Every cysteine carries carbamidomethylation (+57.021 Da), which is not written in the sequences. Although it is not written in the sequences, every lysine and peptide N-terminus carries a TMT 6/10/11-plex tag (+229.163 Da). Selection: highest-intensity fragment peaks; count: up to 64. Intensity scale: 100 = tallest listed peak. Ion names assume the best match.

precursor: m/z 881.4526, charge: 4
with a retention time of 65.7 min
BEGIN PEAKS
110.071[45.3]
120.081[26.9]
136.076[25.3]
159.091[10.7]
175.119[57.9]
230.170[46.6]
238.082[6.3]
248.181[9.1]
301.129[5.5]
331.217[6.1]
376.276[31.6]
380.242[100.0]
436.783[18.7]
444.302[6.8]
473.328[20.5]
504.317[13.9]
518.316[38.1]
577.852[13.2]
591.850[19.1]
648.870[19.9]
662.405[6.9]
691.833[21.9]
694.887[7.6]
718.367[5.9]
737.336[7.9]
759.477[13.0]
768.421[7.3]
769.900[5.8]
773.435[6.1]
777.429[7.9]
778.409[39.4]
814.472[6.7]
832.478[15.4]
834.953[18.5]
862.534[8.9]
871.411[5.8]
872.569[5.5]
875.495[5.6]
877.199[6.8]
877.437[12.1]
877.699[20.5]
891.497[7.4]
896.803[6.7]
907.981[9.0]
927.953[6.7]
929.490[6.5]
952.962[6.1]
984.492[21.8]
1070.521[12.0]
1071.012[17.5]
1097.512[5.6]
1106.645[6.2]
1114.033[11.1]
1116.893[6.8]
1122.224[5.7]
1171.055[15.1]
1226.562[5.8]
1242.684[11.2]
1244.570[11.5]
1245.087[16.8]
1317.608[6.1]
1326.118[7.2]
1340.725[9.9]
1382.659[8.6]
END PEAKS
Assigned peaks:
mz,ion
110.071,imm. H
120.081,imm. F
136.076,imm. Y
175.119,y1
230.170,whole tag
380.242,b3^2
436.783,b4^2
518.316,b5^2
591.850,b6^2
648.870,b7^2
691.833,y10^2
737.336,y5
759.477,b3
769.900,b10-NH3^2
778.409,b10^2
834.953,b11^2
871.411,y13^2
877.199,prec-NH3^4
891.497,b12^2
927.953,y14^2
929.490,b20^3
984.492,y15^2
1070.521,y17^2
1097.512,y8
1114.033,y18^2
1116.893,b24^3
1171.055,y19^2
1226.562,y9
1317.608,y21-NH3^2
1326.118,y21^2
1382.659,y10
Candidate: KGDIYFNSGDLLMIDRENFVYFHDR [99%]
Chemical formula: C155[13C]8H242N38[15N]2O45S
Calculated monoisotopic mass: 3521.7808 Da
Mass error: +0.2 ppm
Share of listed intensity explained: 65%
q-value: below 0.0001
Residues the ladder does not order: K1-D3, G9-D10, M13-D15, N18-V20, Y21-D24

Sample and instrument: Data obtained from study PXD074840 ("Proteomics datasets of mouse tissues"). The sample analysed here came from Mus musculus. The sample: strain: C57BL/6N; sex: male and female mixed in TMT set. Proteolytic enzyme: trypsin. Instrument used: Orbitrap Exploris 240. Fragmentation used: HCD.